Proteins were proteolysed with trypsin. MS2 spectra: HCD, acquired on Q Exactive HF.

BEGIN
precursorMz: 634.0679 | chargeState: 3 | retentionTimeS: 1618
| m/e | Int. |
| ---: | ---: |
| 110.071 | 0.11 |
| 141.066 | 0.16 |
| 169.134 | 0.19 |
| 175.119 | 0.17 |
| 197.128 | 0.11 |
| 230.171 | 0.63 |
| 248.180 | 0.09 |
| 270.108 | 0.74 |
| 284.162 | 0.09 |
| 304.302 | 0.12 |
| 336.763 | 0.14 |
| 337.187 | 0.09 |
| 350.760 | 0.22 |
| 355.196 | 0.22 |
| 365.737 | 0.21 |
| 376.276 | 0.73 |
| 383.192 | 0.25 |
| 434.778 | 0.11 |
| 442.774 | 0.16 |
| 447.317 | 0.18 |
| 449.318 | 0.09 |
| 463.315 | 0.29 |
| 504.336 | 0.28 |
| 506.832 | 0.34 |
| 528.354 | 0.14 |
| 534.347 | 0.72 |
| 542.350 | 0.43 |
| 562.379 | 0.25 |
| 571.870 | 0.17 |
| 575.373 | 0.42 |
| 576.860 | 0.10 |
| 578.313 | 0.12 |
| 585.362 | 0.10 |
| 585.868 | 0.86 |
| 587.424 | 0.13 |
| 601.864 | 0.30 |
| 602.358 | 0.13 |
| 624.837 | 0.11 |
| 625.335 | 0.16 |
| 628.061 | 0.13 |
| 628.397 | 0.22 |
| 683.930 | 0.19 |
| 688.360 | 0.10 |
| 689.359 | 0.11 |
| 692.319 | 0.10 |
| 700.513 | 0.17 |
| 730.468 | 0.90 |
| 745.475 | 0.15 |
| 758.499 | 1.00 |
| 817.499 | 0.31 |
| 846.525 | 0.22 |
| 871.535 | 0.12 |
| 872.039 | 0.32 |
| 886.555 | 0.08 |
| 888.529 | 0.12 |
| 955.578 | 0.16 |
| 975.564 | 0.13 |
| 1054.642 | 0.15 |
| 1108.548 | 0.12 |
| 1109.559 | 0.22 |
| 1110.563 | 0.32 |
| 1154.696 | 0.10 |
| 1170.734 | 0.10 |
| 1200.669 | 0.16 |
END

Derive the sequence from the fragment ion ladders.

From precursor m/z 634.0679 and charge 3+, the neutral mass comes to 1899.182 Da.

y series, C-terminal end first, starting from the mass of water plus a proton (19.018):
y1 376.276: +357.258 = K(+229.16)
y2 447.317: +71.041 = A
y3 534.347: +87.030 = S
y5 730.468: +196.121 = a gap (could be P + V, in either order)
y6 817.499: +87.031 = S
y7 888.529: +71.030 = A
y8 975.564: +87.035 = S
y10 1200.669: +225.105 = a gap (could be P + Q, in either order)
From the last y ion up to MH+: 699.52 = a gap (could be K(+229.16) + L/I, after taking off the terminal +229.16, in either order)

b series, read from the N-terminus, starting from a proton (1.007):
b1 587.424: +586.417 = K(+229.16) with the terminal +229.16
b2 700.513: +113.089 = L/I
b(n) 1170.734: +470.221 = a stretch that the mass alone does not identify

Combined: (tmt)-K(tmt)L<gap 225.105>SAS<gap 196.121>SAK(tmt). These steps give only the mass of each gap. Each L may be isoleucine.

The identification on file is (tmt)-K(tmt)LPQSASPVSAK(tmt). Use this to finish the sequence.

Gap 225.105 -> PQ (225.111)
Gap 196.121 -> PV (196.121)
Peptide mass: 1899.176 Da (calculated).

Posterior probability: 99%
Ion assignments:
m/z 169.134: internal PV-CO
m/z 197.128: internal PV
m/z 230.171: tag ion
m/z 284.162: internal SPV
m/z 350.760: b2^2+
m/z 355.196: internal ASPV
m/z 365.737: y5^2+
m/z 376.276: y1
m/z 447.317: y2
m/z 463.315: b4^2+
m/z 506.832: b5^2+
m/z 534.347: y3
m/z 542.350: b6^2+
m/z 576.860: b7-H2O^2+
m/z 585.868: b7^2+
m/z 587.424: b1
m/z 628.061: prec-H2O^3+
m/z 628.397: prec-NH3^3+
m/z 683.930: b9^2+
m/z 700.513: b2
m/z 730.468: y5
m/z 817.499: y6
m/z 888.529: y7
m/z 975.564: y8
m/z 1170.734: b7
m/z 1200.669: y10